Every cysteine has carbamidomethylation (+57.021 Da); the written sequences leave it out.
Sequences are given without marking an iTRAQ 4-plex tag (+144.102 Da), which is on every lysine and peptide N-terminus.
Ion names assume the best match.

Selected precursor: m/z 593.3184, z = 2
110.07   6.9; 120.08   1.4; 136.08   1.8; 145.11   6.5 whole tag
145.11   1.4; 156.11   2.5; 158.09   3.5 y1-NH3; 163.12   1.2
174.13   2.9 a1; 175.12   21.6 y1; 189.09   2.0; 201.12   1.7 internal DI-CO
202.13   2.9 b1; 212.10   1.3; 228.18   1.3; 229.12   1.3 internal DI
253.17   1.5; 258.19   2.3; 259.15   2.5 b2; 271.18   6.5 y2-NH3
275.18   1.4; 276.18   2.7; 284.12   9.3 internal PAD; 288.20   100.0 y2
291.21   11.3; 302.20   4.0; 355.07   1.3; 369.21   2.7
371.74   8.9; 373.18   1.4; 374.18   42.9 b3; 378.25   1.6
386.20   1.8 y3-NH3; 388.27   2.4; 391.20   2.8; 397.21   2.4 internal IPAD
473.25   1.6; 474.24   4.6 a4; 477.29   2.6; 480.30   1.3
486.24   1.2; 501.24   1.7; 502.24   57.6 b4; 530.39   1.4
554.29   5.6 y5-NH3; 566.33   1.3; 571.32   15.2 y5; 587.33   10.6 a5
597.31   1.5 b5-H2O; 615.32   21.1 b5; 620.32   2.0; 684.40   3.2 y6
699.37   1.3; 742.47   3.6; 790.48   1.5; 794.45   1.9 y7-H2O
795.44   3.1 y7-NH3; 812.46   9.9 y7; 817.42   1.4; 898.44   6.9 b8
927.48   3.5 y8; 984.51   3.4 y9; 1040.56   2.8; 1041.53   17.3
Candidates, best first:
#1 GGDQIPADIR - 0.99
Modified residues: only the fixed ones; Precursor mass error: -4.1 ppm; Residues the ladder does not order: P6-D8

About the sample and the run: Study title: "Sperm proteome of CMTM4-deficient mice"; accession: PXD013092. The sample originates from Mus musculus. Experimental condition: material: sperm; itraq mix: Cmtm4 knockout and wild type. Protease for the digest: trypsin. The mass spectrometer used for acquisition was Q Exactive.